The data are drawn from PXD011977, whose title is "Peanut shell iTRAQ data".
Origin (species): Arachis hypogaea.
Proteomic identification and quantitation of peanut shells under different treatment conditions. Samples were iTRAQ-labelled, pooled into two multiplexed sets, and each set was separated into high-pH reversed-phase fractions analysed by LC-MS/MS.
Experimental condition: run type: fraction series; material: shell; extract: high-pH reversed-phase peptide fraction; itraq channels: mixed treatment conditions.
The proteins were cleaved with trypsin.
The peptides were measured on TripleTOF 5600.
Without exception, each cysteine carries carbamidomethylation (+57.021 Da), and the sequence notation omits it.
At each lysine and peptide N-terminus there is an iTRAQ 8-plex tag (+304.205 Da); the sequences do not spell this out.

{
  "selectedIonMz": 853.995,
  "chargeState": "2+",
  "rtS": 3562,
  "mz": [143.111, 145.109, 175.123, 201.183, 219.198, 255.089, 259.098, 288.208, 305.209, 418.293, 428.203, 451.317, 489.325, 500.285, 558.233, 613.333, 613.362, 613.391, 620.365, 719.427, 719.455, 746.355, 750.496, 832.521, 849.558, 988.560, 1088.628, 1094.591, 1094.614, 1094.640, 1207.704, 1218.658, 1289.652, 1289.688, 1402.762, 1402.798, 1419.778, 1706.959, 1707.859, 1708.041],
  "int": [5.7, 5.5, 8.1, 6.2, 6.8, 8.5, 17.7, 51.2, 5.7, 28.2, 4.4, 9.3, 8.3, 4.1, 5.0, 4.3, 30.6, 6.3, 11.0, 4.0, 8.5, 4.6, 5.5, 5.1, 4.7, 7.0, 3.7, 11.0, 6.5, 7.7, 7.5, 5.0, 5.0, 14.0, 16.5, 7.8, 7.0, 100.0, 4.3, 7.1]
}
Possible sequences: {"LAMVLFDIPDIR": "very strong, 99%"}
Calculated mass: 1705.9744 Da
Explained intensity: 43%
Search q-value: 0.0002
Protein's organism: Arachis hypogaea
Labelled peaks: y2 = 288.208, whole tag = 305.209, b1 = 418.293, b2 = 489.325, y4 = 500.285, y5 = 613.362, b3 = 620.365, b4 = 719.455, b5 = 832.521, y8 = 988.560, b7 = 1094.614, b8 = 1207.704, y10 = 1218.658, y11 = 1289.688, b10 = 1419.778